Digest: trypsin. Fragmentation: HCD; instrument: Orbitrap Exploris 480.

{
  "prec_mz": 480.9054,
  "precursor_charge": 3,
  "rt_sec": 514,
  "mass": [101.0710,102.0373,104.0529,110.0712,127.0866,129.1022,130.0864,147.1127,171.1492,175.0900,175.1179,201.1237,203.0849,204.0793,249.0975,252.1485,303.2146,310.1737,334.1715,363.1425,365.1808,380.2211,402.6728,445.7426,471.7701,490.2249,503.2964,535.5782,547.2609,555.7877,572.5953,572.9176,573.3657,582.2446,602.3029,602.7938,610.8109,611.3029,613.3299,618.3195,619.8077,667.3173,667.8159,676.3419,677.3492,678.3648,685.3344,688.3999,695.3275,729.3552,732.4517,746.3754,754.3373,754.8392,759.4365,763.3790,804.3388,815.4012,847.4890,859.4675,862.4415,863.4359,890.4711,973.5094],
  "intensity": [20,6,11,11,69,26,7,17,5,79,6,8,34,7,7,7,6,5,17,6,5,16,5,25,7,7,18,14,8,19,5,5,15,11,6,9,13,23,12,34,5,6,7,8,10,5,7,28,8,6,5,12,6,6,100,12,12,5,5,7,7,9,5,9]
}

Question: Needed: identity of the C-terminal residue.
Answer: Lysine, written K.

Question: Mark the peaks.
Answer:
m/z 147.1127: y1 +K
m/z 303.2146: y2 +R
m/z 503.2964: y4 +AE
m/z 252.1485: y4^2+
m/z 618.3195: y5 +D
m/z 746.3754: y6 +Q
m/z 859.4675: y7 +L
m/z 973.5094: y8 +N
m/z 555.7877: y9^2+ +H
m/z 619.8077: y10^2+ +Q
m/z 685.3344: y11^2+ +M
m/z 203.0849: b2 +AM
m/z 582.2446: b5 +QHN
m/z 695.3275: b6 +L
m/z 129.1022: y1-H2O
m/z 130.0864: y1-NH3
m/z 729.3552: y6-NH3
m/z 365.1808: y6-NH3^2+
m/z 610.8109: y10-H2O^2+
m/z 611.3029: y10-NH3^2+
m/z 676.3419: y11-H2O^2+
m/z 175.0900: a2
m/z 101.0710: imm(Q)
m/z 104.0529: imm(M)
m/z 110.0712: imm(H)

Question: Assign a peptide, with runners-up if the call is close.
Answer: AMQHNLQDAERK
Estimated probability: 0.99
Lower-ranked matches: n/a

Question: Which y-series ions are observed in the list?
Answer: y1, y2, y4, y5, y6, y7, y8, y9, y10 and y11.

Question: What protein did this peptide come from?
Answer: oxoglutarate dehydrogenase (succinyl-transferring) (Amuc_1693, B2UM67), residues 321 to 332.